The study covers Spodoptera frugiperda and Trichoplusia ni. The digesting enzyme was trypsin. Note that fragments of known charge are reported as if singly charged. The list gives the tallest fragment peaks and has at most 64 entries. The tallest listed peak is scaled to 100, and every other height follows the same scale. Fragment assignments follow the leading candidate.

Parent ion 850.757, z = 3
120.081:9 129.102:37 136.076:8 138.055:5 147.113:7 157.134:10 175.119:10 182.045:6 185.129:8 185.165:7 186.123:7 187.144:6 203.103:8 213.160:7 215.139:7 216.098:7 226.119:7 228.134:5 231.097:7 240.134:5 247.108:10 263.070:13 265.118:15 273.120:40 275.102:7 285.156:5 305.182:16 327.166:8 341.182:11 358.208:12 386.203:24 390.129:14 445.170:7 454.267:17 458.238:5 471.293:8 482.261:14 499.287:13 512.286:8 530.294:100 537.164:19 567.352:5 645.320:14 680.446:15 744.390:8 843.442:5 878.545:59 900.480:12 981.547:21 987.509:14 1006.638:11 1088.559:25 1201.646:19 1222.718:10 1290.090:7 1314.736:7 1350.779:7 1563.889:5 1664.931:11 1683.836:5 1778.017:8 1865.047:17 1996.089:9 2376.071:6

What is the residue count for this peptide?
22 residues in total.

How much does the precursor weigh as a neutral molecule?
Using (m/z − 1.00728) × 3, the mass is 2549.249 Da.

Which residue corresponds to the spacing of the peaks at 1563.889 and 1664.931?
Delta = 101.042; match: threonine (T) (residue mass 101.048).

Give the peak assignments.
175.119 [y1+ +R] | 680.446 [y6+] | 878.545 [y8+ +PT] | 1006.638 [y9+ +K] | 1222.718 [y11+ +SE] | 1350.779 [y12+ +Q] | 1563.889 [y14+ +NV] | 1664.931 [y15+ +T] | 1778.017 [y16+ +L] | 1865.047 [y17+ +S] | 1996.089 [y18+ +M] | 275.102 [b2-H2O+] | 390.129 [b3-H2O+] | 537.164 [b4-H2O+] | 265.118 [a2+] | 136.076 [imm. Y]

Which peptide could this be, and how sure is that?
EYDM(ox)MSLTNVQSEKPTPPVVIR - high

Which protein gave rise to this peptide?
Dynactin subunit 1 (LOC126912239, A0A9R0E634, Spodoptera frugiperda), residues 955 to 976.